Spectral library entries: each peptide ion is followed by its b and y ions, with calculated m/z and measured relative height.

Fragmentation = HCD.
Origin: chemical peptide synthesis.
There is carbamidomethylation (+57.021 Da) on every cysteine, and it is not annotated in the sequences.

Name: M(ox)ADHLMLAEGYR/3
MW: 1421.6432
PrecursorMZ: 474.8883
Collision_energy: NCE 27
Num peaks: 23
175.119 13 y1
292.628 13 b5^2
298.145 6 y5^2
338.182 5 y2
354.687 4 y6^2
358.149 12 b6^2
395.204 62 y3
414.691 6 b7^2
420.208 3 y7^2
450.209 3 b8^2
471.166 15 b4
524.246 84 y4
545.279 4 y9^2
584.250 32 b5
595.283 100 y5
602.793 4 y10^2
638.311 8 y11^2
708.367 52 y6
715.290 53 b6
828.374 21 b7
839.408 11 y7
899.411 7 b8
952.492 3 y8

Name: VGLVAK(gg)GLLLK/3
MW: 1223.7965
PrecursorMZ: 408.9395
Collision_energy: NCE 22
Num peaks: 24
147.113 20 y1
157.097 19 b2
260.197 17 y2
270.181 35 b3
341.716 4 b6^2
369.250 10 b4
373.281 20 y3
393.266 21 y6^2
426.769 1 b8^2
428.784 59 y7^2
440.287 7 b5
478.319 70 y8^2
483.311 1 b9^2
486.365 7 y4
534.861 57 y9^2
543.386 68 y5
563.371 100 y10^2
682.425 1 b6
739.446 2 b7
785.524 12 y6
852.530 3 b8
856.561 29 y7
955.630 7 y8
965.614 3 b9

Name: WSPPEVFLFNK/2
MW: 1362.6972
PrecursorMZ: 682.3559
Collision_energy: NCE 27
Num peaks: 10
261.156 1 y2
274.119 3 b2
408.224 1 y3
497.274 4 y8^2
545.800 100 y9^2
589.316 1 y10^2
668.377 1 y5
993.540 7 y8
1090.593 11 y9
1177.625 2 y10

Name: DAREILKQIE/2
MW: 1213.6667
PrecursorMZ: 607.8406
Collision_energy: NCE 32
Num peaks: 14
148.060 16 y1
261.145 22 y2
343.172 3 b3
389.203 4 y3
413.743 3 b7^2
472.215 7 b4
477.772 76 b8^2
517.298 8 y4
534.314 29 b9^2
550.327 14 y9^2
585.299 20 b5
698.383 60 b6
826.478 100 b7
954.537 24 b8

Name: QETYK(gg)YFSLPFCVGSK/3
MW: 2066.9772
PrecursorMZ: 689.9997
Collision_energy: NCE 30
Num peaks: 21
147.113 2 y1
258.108 6 b2
291.166 4 y3
359.156 2 b3
390.235 5 y4
397.697 41 y7^2
454.239 3 y8^2
522.219 3 b4
550.265 11 y5
581.264 1 b8^2
697.334 11 y6
764.357 2 b5
773.890 2 y12^2
794.387 100 y7
907.471 9 y8
927.421 2 b6
994.503 15 y9
1074.489 1 b7
1141.571 4 y10
1161.521 1 b8
1304.634 2 y11

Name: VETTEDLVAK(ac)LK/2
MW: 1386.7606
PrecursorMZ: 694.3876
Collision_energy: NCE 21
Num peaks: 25
147.113 18 y1
229.118 98 b2
260.197 26 y2
330.166 28 b3
430.302 32 y3
431.214 8 b4
479.284 1 y8^2
501.340 64 y4
529.808 3 y9^2
560.256 20 b5
580.332 72 y10^2
600.408 39 y5
644.853 14 y11^2
675.283 12 b6
713.492 21 y6
788.367 15 b7
828.519 51 y7
887.436 18 b8
957.562 37 y8
958.473 9 b9
1058.609 38 y9
1128.578 12 b10
1159.657 100 y10
1241.662 9 b11
1288.699 5 y11

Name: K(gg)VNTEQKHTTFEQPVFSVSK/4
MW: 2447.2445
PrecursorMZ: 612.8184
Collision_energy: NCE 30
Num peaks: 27
147.113 6 y1
234.145 17 y2
284.160 3 y5^2
333.213 8 y3
342.214 9 b2
382.221 48 y7^2
420.245 21 y4
427.890 2 b10^3
456.257 5 b3
476.913 2 b11^3
519.927 11 b12^3
540.283 3 b8^2
562.613 25 b13^3
567.314 82 y5
590.807 5 b9^2
594.964 3 b14^3
641.331 9 b10^2
666.382 21 y6
686.347 8 b5
714.865 15 b11^2
763.435 100 y7
779.386 51 b12^2
814.405 4 b6
843.416 56 b13^2
891.493 3 y8
941.476 2 b15^2
942.500 3 b7